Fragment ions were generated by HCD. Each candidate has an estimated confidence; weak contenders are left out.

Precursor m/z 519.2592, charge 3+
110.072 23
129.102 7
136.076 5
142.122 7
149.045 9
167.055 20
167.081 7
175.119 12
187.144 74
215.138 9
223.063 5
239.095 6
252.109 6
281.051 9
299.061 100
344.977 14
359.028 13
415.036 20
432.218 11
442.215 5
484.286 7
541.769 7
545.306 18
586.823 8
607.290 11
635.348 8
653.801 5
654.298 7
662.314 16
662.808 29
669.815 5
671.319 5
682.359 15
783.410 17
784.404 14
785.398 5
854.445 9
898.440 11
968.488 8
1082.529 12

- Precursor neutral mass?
  Applying (m/z − 1.00728) × 3 yields 1554.756 Da.

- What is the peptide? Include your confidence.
  TIQMNNATHLQER, 0.99

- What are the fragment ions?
  187.144 a2 | 662.808 y11-17^2 | 110.072 H immonium | 545.306 y4 | 783.410 y6 | 662.314 y11-18^2 | 682.359 y5 | 175.119 y1 | 1082.529 y9 | 607.290 y10^2 | 432.218 y3 | 854.445 y7 | 215.138 b2 | 968.488 y8 | 541.769 y9^2 | 671.319 y11^2

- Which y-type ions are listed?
  y1, y3, y4, y5, y6, y7, y8, y9, y10 and y11.